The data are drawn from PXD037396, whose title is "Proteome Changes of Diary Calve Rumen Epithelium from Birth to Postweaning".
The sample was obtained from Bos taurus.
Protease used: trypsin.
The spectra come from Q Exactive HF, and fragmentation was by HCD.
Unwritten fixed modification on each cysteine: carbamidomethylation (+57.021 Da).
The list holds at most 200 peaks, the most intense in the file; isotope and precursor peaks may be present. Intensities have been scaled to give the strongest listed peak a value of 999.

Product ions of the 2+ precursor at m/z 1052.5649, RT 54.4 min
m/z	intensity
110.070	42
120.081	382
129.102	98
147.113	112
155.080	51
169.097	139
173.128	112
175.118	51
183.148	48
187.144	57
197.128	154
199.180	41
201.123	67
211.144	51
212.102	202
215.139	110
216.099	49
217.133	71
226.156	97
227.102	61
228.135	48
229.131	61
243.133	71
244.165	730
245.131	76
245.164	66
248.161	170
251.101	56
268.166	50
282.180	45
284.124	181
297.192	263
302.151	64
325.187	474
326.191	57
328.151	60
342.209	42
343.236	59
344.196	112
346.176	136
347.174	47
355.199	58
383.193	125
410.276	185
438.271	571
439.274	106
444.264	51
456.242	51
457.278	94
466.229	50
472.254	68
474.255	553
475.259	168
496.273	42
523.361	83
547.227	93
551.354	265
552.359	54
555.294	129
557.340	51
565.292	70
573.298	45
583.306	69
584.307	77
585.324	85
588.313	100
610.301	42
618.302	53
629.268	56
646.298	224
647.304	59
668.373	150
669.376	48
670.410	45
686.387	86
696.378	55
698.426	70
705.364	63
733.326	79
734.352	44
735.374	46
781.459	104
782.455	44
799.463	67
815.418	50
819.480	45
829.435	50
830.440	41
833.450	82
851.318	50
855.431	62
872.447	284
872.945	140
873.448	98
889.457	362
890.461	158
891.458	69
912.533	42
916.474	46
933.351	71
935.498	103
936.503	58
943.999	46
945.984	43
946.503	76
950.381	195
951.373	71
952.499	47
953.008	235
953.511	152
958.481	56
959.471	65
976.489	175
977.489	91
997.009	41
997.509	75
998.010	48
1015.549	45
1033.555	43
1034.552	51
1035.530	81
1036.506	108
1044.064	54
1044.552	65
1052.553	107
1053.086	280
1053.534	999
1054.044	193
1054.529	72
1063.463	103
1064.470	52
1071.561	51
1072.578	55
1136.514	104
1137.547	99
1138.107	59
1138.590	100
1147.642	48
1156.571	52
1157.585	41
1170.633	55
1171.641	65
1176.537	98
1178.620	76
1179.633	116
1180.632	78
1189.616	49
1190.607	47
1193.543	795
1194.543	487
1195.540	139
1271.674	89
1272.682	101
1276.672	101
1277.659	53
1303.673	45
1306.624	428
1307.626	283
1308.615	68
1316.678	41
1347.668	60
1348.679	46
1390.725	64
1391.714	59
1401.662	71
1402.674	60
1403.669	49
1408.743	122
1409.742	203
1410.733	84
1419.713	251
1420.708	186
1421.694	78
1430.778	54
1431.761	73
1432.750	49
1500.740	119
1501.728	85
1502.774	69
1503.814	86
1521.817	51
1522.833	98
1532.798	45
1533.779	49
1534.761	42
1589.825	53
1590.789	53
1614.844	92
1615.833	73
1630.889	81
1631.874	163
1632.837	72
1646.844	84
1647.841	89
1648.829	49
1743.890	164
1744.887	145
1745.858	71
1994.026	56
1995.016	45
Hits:
1. SLPADVIHTVIENLQPETK | very likely, 90%
Modified residues: none
Mass error: -2.8 ppm
Cleavages seen: 11 of 18
Source protein: Collagen alpha-1(XII) chain (COL12A1, F1N401)
Location: 952-970
Taxon: Bos taurus
Measured neutral mass: 2103.115 Da
Matched peaks:
147.113,y1
248.161,y2
474.255,y4
829.435,y7
958.481,y8
1071.561,y9
1170.633,y10
1271.674,y11
1408.743,y12
1521.817,y13
952.499,y17++
201.123,b2
583.306,b6
833.450,b8
1630.889,b15
129.102,y1-H2O
456.242,y4-H2O
584.307,y5-H2O
1390.725,y12-H2O
1503.814,y13-H2O
943.999,y17-NH3++
466.229,b5-H2O
565.292,b6-H2O
1015.549,b10-H2O
173.128,a2
110.070,imm(H)
475.259,y4 iso1
830.440,y7 iso1
1171.641,y10 iso1
1272.682,y11 iso1
1409.742,y12 iso1
1410.733,y12 iso2